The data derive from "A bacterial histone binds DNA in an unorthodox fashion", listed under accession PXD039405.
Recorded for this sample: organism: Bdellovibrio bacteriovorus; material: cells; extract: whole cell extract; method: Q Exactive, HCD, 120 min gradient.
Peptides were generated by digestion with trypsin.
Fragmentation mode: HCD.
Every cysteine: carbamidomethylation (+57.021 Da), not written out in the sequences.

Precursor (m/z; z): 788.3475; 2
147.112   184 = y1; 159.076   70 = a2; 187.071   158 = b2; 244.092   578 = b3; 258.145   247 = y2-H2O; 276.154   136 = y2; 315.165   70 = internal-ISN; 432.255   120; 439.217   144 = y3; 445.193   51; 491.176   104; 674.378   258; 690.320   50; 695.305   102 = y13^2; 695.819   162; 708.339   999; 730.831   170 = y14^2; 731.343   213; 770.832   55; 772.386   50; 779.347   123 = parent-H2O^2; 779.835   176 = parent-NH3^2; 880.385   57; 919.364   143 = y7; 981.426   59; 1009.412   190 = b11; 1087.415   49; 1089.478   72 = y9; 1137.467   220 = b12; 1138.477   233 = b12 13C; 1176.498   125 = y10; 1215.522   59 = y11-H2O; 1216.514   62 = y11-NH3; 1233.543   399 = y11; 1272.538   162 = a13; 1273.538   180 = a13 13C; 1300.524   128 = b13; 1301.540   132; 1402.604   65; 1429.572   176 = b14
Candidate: DAGVGSGISNEQYEK plus a sodium ion in place of a proton (+21.982 Da), site not determined
Confidence: good, 90%
Alternative assignments: -
Measured neutral mass: 1574.680 Da